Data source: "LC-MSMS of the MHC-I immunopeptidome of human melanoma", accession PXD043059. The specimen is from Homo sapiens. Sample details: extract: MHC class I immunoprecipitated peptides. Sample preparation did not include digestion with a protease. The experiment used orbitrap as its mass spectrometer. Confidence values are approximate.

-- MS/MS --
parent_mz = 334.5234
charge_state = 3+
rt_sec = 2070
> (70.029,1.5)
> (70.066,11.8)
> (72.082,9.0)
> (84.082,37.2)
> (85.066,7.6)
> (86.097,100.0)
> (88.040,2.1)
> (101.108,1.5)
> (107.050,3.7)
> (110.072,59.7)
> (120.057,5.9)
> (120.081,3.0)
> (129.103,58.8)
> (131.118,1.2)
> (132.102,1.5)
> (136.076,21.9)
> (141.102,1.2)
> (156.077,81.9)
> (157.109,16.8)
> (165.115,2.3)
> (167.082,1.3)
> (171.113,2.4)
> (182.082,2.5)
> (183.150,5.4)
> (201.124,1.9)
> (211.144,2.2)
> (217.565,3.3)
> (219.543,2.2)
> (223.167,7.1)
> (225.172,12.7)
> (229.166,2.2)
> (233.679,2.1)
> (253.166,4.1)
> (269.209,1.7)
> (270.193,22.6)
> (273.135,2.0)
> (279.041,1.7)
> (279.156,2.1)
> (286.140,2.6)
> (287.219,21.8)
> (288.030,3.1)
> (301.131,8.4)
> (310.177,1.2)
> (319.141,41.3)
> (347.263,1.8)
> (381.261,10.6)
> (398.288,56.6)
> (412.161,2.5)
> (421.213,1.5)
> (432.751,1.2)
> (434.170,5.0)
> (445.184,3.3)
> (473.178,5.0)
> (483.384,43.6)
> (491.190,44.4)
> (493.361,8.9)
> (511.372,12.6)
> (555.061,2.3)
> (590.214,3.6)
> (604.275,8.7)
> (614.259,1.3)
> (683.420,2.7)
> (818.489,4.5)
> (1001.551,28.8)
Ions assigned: 86.097 is immonium L/I | 156.077 is y1 | 110.072 is immonium H | 398.288 is b3 | 491.190 is y4 | 319.141 is y2 | 84.082 is immonium K-NH3 | 1001.551 is p | 270.193 is b2 | 136.076 is immonium Y | 511.372 is b4 | 381.261 is b3-NH3 | 493.361 is b4-H2O | 604.275 is y5 | 301.131 is y2-H2O | 434.170 is y3 | 473.178 is y4-H2O | 253.166 is b2-NH3 | 683.420 is b6 | 286.140 is int(LGD) | 171.113 is int(LG) | 88.040 is immonium D | 101.108 is immonium K
Proposed peptide: RIKLGDYH
Estimated confidence: very high
Runners-up: n/a
Mods: none; Formula: C45H72N14O12; Calculated monoisotopic mass: 1000.5454 Da; Mass error: +2.9 ppm; Intensity explained: 68%; Backbone bonds with an ion: 6 of 7; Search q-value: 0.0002; Measured neutral mass: 1000.548 Da